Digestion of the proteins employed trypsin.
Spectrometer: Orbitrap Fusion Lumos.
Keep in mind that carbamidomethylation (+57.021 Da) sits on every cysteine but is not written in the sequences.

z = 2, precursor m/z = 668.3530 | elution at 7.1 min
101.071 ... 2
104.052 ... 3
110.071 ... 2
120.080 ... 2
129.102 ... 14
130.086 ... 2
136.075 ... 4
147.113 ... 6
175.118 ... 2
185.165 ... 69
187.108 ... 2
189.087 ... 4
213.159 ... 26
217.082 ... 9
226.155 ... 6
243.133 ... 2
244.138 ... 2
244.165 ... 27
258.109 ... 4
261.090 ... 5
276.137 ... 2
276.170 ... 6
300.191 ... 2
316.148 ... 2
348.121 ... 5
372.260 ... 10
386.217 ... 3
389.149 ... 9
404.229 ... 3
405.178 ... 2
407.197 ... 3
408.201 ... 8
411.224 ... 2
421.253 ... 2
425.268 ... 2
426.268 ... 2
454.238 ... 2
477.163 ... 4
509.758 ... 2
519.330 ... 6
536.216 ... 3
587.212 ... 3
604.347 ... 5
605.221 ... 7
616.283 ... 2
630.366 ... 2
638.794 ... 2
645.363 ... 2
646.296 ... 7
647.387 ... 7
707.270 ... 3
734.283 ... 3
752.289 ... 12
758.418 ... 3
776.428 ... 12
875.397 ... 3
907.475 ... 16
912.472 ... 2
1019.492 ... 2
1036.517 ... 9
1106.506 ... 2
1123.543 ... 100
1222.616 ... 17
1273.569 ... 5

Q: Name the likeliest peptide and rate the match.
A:
1. IVSEMEQFKPK (secure)

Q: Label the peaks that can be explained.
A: 101.071 = imm. Q, 104.052 = imm. M, 120.080 = imm. F, 129.102 = y1-H2O, 130.086 = y1-NH3, 147.113 = y1, 185.165 = a2, 187.108 = int VS, 189.087 = int SE-CO, 213.159 = b2, 217.082 = int SE, 226.155 = y2-H2O, 244.165 = y2, 258.109 = int EQ, 261.090 = int EM, 276.170 = int FK, 300.191 = b3, 316.148 = int VSE, 348.121 = int SEM, 372.260 = y3, 389.149 = int MEQ, 404.229 = int QFK, 405.178 = int EQF, 411.224 = b4-H2O, 454.238 = y7^2+, 477.163 = int SEME, 509.758 = y8-H2O^2+, 519.330 = y4, 536.216 = int MEQF, 630.366 = y5-NH3, 647.387 = y5, 758.418 = y6-H2O, 776.428 = y6, 907.475 = y7, 1019.492 = y8-NH3, 1036.517 = y8, 1106.506 = y9-NH3, 1123.543 = y9, 1222.616 = y10

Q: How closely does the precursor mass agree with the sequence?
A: The error is +0.8 ppm relative to the theoretical m/z of 668.3525.